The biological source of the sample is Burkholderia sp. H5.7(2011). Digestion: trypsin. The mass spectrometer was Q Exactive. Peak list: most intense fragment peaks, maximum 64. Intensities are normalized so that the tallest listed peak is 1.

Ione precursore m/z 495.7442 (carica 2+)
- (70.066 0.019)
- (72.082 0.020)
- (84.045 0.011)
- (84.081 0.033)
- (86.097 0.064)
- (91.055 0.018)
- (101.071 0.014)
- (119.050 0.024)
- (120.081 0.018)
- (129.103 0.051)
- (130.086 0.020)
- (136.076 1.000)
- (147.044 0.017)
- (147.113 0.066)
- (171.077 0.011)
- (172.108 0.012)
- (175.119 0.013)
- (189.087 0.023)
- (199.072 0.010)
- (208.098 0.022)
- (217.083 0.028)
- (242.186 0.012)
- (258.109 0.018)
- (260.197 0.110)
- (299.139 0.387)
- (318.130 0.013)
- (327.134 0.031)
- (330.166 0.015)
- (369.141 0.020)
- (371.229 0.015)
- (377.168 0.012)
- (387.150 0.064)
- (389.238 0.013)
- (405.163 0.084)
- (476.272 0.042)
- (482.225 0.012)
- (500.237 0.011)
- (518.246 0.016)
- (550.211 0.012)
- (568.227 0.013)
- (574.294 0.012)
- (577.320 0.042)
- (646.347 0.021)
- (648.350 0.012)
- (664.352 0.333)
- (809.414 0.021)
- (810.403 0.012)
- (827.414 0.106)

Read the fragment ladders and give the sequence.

Charge 2+ and m/z 495.7442 put the neutral mass of the precursor at 989.474 Da.

y ladder (C-terminus first), start = water + proton (19.018):
y1 147.113: +128.095 = K
y2 260.197: +113.084 = L/I
y3 389.238: +129.041 = E
y4 476.272: +87.034 = S
y5 577.320: +101.048 = T
y6 664.352: +87.032 = S
y7 827.414: +163.062 = Y
From the last y ion to the whole peptide (MH+): 163.07 = Y

YYSTSEIK, calculated mass 989.471 Da, is the peptide that was matched. The ladders do not distinguish L from I.

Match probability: 0.99
Assigned peaks: 84.045 is Imm-E-H2O, 84.081 is Imm-K-NH3, 86.097 is Imm-L/I, 129.103 is y1-H2O, 130.086 is y1-NH3, 136.076 is Imm-Y, 147.113 is y1, 171.077 is int(ST-H2O), 189.087 is int(ST), 199.072 is int(SE-H2O), 217.083 is int(SE), 242.186 is y2-H2O, 260.197 is y2, 299.139 is a2, 318.130 is int(TSE), 327.134 is b2, 330.166 is int(SEI), 371.229 is y3-H2O, 389.238 is y3, 405.163 is int(STSE), 476.272 is y4, 577.320 is y5, 646.347 is y6-H2O, 664.352 is y6, 827.414 is y7